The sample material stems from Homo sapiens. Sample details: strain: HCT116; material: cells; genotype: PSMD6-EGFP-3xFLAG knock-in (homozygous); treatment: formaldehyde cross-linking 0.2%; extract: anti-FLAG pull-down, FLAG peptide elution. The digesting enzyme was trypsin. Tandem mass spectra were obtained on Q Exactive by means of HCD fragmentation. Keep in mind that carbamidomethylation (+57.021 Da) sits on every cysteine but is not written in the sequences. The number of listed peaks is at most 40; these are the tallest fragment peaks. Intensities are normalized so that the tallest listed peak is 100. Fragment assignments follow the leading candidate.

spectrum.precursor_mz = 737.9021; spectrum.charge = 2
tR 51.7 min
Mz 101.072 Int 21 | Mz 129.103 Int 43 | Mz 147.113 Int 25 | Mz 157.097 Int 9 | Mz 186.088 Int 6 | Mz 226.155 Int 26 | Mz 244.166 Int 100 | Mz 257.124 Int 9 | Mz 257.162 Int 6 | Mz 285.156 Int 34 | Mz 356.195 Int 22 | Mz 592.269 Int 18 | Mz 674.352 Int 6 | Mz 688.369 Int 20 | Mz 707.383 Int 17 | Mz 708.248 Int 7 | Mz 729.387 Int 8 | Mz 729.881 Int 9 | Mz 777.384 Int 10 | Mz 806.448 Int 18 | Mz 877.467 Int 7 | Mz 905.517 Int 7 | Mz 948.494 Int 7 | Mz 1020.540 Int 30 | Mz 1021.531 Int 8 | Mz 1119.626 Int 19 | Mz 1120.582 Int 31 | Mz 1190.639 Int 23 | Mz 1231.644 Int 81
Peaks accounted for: none
Match: unknown
Precursor neutral mass: 1473.790 Da